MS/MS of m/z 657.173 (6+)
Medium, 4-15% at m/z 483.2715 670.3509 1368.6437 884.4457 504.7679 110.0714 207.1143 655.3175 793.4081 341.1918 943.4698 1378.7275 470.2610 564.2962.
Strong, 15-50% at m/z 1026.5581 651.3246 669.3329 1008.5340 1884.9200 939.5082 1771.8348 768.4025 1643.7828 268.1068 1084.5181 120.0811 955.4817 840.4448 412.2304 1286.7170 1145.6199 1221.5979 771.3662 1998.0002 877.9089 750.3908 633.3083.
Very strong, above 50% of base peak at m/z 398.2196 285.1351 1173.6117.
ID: FHIPSSVPYIRYFVSFIIQFQFHEALC[Carbamidomethyl]QAAGHK
Probability correct: 99%
Lower-ranked matches: none found
PTMs: carbamidomethylation on C27; Elemental formula: C188H269N47O45S; Monoisotopic mass: 3936.9926 Da; Explained intensity: 65%; Observed mass: 3936.994 Da; Order not shown by the fragments: F1-H2, P4-S6, P8-F16, F20-Q21, C27-Q28, G31-K33
Ions assigned: {"110.0714": "H immonium", "120.0811": "F immonium", "285.1351": "b2", "341.1918": "y3", "398.2196": "b3", "412.2304": "y4", "483.2715": "y5", "564.2962": "b5-H2O", "651.3246": "b6-H2O", "669.3329": "b6", "750.3908": "b7-H2O", "768.4025": "b7", "771.3662": "y7", "840.4448": "int PYIRYF", "877.9089": "y15-NH3²⁺", "884.4457": "y8", "955.4817": "y9", "1084.5181": "y10", "1221.5979": "y11", "1368.6437": "y12", "1643.7828": "y14", "1771.8348": "y15", "1884.9200": "y16", "1998.0002": "y17"}

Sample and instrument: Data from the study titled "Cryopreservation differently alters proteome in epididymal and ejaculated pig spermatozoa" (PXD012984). Sample: Sus scrofa domesticus. Experimental condition: material: spermatozoa. enzyme=trypsin. What were the spectra measured on? TripleTOF 5600.